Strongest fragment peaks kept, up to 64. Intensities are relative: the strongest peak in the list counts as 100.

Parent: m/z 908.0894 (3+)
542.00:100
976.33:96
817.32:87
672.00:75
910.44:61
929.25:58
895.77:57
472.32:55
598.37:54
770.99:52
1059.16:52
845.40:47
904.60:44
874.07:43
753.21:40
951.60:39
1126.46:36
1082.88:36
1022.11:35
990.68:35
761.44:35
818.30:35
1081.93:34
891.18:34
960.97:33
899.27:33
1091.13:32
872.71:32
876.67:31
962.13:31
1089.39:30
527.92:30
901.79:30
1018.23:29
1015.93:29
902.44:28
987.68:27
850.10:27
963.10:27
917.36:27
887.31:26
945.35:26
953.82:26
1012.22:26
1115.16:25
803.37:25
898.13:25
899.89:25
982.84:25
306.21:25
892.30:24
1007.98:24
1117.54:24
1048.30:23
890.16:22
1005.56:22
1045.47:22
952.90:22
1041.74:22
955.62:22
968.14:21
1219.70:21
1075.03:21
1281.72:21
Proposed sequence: [Gln->pyro-Glu]-QAPGERC[Carbamidomethyl]YHIFYQIMSGNDPSLR (probable)
Formula: C119H176N34O36S2
Matched intensity: 34%
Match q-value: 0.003
Protein match: Myosin-3 (myo-3, P12844)
Order not shown by the fragments: Q1-Y8, Y12-Q13, G17-D19, P20-R23
Marked peaks:
m/z 472.32: y4
m/z 542.00: b9²⁺
m/z 598.37: b10²⁺
m/z 672.00: b11²⁺
m/z 753.21: b12²⁺ or y18³⁺
m/z 817.32: b13²⁺
m/z 845.40: y8
m/z 874.07: b14²⁺
m/z 902.44: precursor-H2O³⁺
m/z 917.36: a8
m/z 945.35: b8
m/z 976.33: y9
m/z 982.84: b16²⁺
m/z 1089.39: y10
m/z 1126.46: b19²⁺

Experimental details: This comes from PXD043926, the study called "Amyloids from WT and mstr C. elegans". The sample was sourced from Caenorhabditis elegans. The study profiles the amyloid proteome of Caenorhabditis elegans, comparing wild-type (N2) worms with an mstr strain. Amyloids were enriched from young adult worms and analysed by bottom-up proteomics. The sample: strain: N2; genotype: wild type; material: whole worms; time: young adult; extract: amyloid enrichment (water-recovered, NaCl-precipitated insoluble fraction). Digestion was done with trypsin. How were the spectra acquired? On Orbitrap Fusion Lumos, using HCD. Fragment tolerance: 0.5 m/z.